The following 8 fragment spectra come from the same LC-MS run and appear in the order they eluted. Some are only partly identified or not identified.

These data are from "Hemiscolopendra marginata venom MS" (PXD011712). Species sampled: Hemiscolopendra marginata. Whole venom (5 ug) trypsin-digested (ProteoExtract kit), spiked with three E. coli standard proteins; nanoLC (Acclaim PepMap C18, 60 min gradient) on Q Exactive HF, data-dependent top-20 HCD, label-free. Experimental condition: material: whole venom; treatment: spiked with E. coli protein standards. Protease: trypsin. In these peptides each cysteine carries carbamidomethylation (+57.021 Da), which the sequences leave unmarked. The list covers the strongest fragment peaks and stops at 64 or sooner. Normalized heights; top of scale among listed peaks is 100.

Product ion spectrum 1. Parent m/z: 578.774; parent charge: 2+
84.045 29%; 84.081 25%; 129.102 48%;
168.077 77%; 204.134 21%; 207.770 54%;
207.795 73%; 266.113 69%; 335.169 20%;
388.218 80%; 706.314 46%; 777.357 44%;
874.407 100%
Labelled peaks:
874.407,y9
388.218,y4
168.077,b2-18
266.113,b3-17
129.102,y1-18
706.314,y7
777.357,y8
84.045,Imm-Q-17
84.081,Imm-K-17
204.134,y2
Proposed peptides:
  QGPPASACPSGK 90%
Calculated monoisotopic mass: 1155.5343 Da | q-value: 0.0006

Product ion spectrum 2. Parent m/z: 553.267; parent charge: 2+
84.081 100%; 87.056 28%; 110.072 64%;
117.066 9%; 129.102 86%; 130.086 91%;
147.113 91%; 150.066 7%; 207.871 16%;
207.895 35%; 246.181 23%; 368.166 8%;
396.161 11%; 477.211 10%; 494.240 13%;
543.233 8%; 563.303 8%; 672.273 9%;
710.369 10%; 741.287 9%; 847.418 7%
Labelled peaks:
84.081,Imm-K-17
147.113,y1
130.086,y1-17
129.102,y1-18
110.072,Imm-H
87.056,Imm-N
246.181,y2
396.161,b4
710.369,y6
672.273,b6
741.287,b7-18
117.066,a2
563.303,y5
368.166,a4
543.233,b5
Proposed peptides:
  GSNHFESTVK 99%
Calculated monoisotopic mass: 1104.5200 Da | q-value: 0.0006

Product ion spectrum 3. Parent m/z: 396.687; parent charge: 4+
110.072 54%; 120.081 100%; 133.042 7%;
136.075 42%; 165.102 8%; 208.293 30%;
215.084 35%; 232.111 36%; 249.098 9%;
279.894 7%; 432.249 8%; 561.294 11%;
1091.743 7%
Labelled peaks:
120.081,Imm-F
110.072,Imm-H
136.075,Imm-Y
232.111,a2
561.294,y4
432.249,y3
133.042,a1
Proposed peptides:
  CVFQHSTYEERK 60%

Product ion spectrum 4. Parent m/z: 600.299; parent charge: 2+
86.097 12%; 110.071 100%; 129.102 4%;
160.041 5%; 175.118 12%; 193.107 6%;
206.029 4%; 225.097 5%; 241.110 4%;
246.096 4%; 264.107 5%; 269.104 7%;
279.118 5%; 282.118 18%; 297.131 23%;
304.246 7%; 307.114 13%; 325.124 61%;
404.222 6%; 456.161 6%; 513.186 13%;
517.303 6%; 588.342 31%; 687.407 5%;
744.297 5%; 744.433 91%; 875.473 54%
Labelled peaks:
513.186,b5
175.118,y1
86.097,Imm-L/I
687.407,y5
Proposed peptides:
  GPNDERWGIR 60%

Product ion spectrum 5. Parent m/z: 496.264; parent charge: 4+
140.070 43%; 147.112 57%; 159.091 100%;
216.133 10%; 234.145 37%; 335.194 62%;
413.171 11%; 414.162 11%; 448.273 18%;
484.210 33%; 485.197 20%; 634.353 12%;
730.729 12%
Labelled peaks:
159.091,Imm-W
335.194,y3
147.112,y1
234.145,y2
484.210,b5-18
485.197,b5-17
448.273,y4
634.353,y5
413.171,b4-18
414.162,b4-17
216.133,y2-18
Proposed peptides:
  QTSNAIKEKFSNWLTSK 90%
Calculated monoisotopic mass: 1981.0269 Da | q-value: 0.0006

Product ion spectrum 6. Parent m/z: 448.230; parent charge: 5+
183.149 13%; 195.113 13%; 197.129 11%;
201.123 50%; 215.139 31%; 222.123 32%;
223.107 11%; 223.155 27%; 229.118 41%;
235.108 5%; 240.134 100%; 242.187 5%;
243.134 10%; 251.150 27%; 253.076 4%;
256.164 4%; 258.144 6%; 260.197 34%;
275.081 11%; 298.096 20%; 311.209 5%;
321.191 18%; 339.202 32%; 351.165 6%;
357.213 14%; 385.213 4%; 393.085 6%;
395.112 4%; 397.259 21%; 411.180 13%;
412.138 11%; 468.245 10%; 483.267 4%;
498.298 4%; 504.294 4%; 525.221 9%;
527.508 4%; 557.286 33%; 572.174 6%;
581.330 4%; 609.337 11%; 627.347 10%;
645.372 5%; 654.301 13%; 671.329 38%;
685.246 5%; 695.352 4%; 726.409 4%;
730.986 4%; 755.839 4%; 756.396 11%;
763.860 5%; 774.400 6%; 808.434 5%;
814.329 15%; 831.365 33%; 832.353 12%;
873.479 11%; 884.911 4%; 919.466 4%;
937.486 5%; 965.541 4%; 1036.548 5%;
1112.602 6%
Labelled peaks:
671.329,y5
260.197,y2
831.365,y6
557.286,y4
339.202,internal-EKV-18
215.139,a2
397.259,y3
814.329,y6-17
357.213,internal-EKV
654.301,y5-17
411.180,internal-CHI
412.138,internal-NCH
243.134,b2
525.221,internal-NCHI
572.174,internal-CNCH
242.187,y2-18
581.330,b5-18
Proposed peptides:
  IEKVEILRDFYCNCHIK 90%
Calculated monoisotopic mass: 2236.1133 Da | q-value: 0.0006

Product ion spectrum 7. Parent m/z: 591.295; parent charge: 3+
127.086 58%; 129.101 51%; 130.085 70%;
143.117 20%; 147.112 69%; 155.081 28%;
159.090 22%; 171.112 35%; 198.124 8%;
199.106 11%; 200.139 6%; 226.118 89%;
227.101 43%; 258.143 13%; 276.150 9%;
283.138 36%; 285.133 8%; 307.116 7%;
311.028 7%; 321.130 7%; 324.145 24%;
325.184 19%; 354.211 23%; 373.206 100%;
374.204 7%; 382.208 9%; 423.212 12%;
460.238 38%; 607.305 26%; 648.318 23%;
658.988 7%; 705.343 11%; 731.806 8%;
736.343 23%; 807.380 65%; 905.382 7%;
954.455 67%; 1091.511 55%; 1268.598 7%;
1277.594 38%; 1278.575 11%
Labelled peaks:
373.206,y3
226.118,internal-PQ
130.085,y1-17
147.112,y1
954.455,y8
807.380,y7
127.086,internal-GP-28
1091.511,y9
129.101,y1-18
227.101,internal-PE
1277.594,y10
460.238,y4
283.138,internal-GPQ
171.112,b2
155.081,internal-GP
607.305,y5
324.145,internal-WH
648.318,b11-17(2+)
736.343,y6
159.090,Imm-W
143.117,a2
325.184,internal-PQV
258.143,y2-18
423.212,internal-VWH
199.106,internal-PE-28
276.150,y2
382.208,internal-GPQV
198.124,internal-PQ-28
285.133,internal-HF
Proposed peptides:
  IGPQVWHFAEFSPEK 90%
Calculated monoisotopic mass: 1770.8730 Da | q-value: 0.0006

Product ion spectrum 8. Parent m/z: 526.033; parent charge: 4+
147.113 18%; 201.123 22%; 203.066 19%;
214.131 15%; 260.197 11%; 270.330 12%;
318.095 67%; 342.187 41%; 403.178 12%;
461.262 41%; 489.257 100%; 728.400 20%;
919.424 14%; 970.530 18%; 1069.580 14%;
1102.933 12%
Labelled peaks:
489.257,b4
318.095,internal-SDD
342.187,b3
461.262,a4
201.123,internal-LS
728.400,y6
203.066,internal-SD
970.530,y8
147.113,y1
214.131,b2
919.424,b8
260.197,y2
Proposed peptides:
  GRQFLSDDIVNKFTGYLK 90%
Calculated monoisotopic mass: 2100.1004 Da | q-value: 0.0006